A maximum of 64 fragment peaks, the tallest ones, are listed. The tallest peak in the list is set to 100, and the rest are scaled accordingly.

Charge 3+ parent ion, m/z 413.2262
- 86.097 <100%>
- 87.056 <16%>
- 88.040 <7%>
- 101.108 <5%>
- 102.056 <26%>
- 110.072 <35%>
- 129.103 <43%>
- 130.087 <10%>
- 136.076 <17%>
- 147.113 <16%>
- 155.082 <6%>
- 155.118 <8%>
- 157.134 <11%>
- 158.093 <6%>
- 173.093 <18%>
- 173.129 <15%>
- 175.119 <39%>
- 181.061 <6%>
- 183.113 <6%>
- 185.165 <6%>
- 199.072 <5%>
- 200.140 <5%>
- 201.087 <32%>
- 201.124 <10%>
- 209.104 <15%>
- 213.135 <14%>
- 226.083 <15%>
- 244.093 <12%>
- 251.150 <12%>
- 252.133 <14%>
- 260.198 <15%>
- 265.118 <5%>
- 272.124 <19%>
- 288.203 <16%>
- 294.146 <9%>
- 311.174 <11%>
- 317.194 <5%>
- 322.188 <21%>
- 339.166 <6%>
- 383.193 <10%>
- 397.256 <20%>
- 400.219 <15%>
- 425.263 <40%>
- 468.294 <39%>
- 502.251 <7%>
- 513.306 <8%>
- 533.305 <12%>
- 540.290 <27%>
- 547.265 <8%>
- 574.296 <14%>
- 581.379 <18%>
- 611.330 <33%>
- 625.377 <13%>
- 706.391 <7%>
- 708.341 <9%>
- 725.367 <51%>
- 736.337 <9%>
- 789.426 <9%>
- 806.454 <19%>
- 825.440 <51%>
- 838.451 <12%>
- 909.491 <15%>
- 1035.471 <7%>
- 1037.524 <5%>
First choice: KAEAINADHIR
Chance of being right: 99%
Calculated monoisotopic mass: 1236.6575 Da; Precursor error: -0.6 ppm; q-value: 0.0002; Organism: Streptomyces rimosus; Neutral mass: 1236.657 Da; Residues whose order the peaks leave open: K1-A2
Labelled peaks: 86.097 [imm L/I], 87.056 [imm N], 88.040 [imm D], 101.108 [a1], 102.056 [imm E], 110.072 [imm H], 158.093 [y1-NH3], 173.093 [AE-CO internal], 175.119 [y1], 183.113 [b2-NH3], 200.140 [b2], 201.087 [AE internal], 213.135 [y3 2+], 251.150 [HI internal], 272.124 [AEA internal], 288.203 [y2], 311.174 [b3-H2O], 383.193 [b4-NH3], 400.219 [b4], 425.263 [y3], 513.306 [b5], 540.290 [y4], 611.330 [y5], 708.341 [y6-NH3], 725.367 [y6], 838.451 [y7], 909.491 [y8]

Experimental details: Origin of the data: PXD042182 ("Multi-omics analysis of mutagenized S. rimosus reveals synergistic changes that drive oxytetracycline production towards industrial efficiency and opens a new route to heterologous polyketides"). Material from Streptomyces rimosus subsp. rimosus was analysed. Sample details: material: cells. The protease here was trypsin. Acquisition was done on Q Exactive HF. The peak lists were processed by MaxQuant, which moves fragments of known charge to their 1+ m/z.